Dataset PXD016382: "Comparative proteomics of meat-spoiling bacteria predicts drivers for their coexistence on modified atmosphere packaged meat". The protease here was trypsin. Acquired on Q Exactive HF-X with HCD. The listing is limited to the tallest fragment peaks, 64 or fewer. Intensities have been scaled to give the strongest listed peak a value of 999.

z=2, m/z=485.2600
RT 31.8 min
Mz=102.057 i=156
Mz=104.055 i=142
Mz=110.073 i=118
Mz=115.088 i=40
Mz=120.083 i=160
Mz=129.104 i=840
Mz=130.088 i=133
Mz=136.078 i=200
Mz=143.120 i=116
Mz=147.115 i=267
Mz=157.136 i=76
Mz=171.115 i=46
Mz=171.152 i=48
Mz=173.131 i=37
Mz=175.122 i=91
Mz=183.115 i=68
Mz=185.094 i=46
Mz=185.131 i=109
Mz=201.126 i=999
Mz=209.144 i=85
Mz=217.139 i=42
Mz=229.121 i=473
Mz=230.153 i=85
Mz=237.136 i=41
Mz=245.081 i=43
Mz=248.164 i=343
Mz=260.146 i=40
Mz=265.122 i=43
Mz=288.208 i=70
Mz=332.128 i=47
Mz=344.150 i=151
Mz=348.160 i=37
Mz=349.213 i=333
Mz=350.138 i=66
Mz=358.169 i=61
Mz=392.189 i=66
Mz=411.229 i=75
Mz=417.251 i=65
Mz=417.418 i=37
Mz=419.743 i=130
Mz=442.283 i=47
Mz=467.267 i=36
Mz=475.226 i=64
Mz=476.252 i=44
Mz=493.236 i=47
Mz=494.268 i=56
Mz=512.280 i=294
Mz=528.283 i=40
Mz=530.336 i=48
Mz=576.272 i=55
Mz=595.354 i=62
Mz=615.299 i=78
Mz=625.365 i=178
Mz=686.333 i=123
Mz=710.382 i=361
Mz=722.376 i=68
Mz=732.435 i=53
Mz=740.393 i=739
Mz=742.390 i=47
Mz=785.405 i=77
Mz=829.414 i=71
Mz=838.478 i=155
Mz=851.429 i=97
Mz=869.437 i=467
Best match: VEDIYTTK with an M+1 precursor
ID confidence: probable
Alternative assignments: MKDSFITK - unlikely
Another sequence also explains some of the peaks.
Modified residues: none; Elemental formula: C43H69N9O16; Matched intensity: 66%; Bonds covered: 7 of 7
Fragment annotation under the best match:
102.057,imm(E)
129.104,y1-H2O
130.088,y1-NH3
136.078,imm(Y)
147.115,y1
201.126,a2
229.121,b2
230.153,y2-H2O
245.081,internal ED
248.164,y2
265.122,internal YT
344.150,b3
349.213,y3
358.169,internal EDI
392.189,internal DIY
493.236,internal DIYT
494.268,y4-H2O
512.280,y4
625.365,y5
722.376,y6-H2O
740.393,y6
851.429,y7-H2O
869.437,y7